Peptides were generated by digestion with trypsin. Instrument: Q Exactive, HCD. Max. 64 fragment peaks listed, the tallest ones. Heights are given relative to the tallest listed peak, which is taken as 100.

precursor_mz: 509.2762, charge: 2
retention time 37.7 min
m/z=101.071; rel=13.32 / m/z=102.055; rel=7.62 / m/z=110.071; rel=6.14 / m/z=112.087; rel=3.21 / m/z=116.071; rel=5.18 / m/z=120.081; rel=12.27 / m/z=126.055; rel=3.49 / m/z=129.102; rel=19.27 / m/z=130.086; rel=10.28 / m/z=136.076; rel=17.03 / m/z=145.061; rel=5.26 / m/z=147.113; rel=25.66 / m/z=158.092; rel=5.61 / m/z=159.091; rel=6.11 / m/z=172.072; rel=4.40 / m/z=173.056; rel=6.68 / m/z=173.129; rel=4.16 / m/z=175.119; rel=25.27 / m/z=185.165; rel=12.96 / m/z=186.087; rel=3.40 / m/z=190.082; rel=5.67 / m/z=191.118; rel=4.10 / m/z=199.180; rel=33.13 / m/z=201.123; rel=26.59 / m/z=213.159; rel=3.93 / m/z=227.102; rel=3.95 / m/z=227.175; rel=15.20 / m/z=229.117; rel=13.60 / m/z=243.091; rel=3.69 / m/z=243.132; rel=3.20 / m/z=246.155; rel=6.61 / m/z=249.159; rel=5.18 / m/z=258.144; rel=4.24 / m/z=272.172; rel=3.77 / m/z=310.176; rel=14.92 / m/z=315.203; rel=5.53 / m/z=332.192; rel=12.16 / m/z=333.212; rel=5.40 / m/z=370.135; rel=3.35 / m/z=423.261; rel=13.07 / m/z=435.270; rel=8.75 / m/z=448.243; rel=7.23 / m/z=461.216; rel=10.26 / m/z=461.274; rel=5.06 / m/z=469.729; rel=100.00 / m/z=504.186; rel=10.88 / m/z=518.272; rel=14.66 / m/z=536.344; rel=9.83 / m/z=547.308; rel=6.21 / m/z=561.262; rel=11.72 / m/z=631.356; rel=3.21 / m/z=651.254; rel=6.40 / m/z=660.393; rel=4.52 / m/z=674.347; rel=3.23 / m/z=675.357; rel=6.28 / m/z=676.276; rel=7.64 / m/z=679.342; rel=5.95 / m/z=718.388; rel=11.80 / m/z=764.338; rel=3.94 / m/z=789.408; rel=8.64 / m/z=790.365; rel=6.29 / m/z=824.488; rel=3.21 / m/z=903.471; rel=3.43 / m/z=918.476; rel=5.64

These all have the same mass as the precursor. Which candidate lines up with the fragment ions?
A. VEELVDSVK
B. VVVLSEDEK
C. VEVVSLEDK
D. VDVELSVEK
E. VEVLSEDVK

A fits best. In terms of matched b and y ions, the counts are 7 for A, 2 for B, 3 for C, 2 for D and 3 for E.

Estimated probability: 99%
Ions assigned:
102.06: E immonium
129.10: y1-18
130.09: y1-17
147.11: y1
201.12: a2
229.12: b2
315.20: y3-18
333.21: y3
448.24: y4
547.31: y5
660.39: y6
918.48: y8